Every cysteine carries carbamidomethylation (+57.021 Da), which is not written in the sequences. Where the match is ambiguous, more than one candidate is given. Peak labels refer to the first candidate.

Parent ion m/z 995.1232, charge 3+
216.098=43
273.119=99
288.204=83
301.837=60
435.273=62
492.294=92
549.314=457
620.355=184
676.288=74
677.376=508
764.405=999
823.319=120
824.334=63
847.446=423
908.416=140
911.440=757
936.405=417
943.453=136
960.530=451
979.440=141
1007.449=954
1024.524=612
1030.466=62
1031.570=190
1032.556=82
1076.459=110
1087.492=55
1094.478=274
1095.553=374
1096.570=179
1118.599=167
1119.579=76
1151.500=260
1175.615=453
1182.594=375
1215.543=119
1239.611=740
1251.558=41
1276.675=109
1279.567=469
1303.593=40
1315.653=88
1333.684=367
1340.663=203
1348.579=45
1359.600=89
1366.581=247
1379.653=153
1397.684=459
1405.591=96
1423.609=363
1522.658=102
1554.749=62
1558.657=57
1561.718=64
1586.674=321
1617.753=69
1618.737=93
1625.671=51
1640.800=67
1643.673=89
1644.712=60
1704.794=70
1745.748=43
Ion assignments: 288.204 [y2 +IR]; 435.273 [y3 +F]; 492.294 [y4 +G]; 549.314 [y5 +G]; 620.355 [y6 +A]; 677.376 [y7 +G]; 764.405 [y8 +S]; 911.440 [y9 +M(+15.99)]; 1024.524 [y10 +L]; 1095.553 [y11 +A]; 1182.594 [y12 +S]; 1239.611 [y13 +G]; 1340.663 [y14 +T]; 1397.684 [y15 +G]; 1617.753 [y17 +GY]; 1704.794 [y18 +S]; 676.288 [b6]; 823.319 [b7 +M(+15.99)]; 936.405 [b8 +L]; 1007.449 [b9 +A]; 1094.478 [b10 +S]; 1151.500 [b11 +G]; 1279.567 [b12 +Q]; 1366.581 [b13 +S]; 1423.609 [b14 +G]; 1586.674 [b15 +Y]; 1643.673 [b16 +G]; 1348.579 [b28++]; 847.446 [y9-CH4SO]; 960.530 [y10-CH4SO]; 1118.599 [y12-CH4SO]; 1175.615 [y13-CH4SO]; 1333.684 [y15-CH4SO]; 1379.653 [y15-H2O]; 1640.800 [y18-CH4SO]; 908.416 [y19-NH3++]; 943.453 [b9-CH4SO]; 1076.459 [b10-H2O]; 1405.591 [b14-H2O]; 1625.671 [b16-H2O]; 1251.558 [a12]; 216.098 [int. QS]; 273.119 [int. SGQ]
Hits:
1. STTDRDM(+15.99)LASGQSGYGTGSALM(+15.99)SGAGGFIR, 0.99
Elemental formula: C121H195N37O47S2
Precursor error: +1.0 ppm
Intensity explained: 87%
Species: Sordaria macrospora
Neutral mass: 2982.348 Da
Residues whose order the peaks leave open: S1-D6, I29-R30

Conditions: The material is from Sordaria macrospora. Sample details: strain: R19027 (wild type); genotype: wild type; genome: PRJNA391581; material: mycelium; time: 7 days; medium: BMM liquid medium; method: trypsin digestion, pH 8. enzyme=trypsin.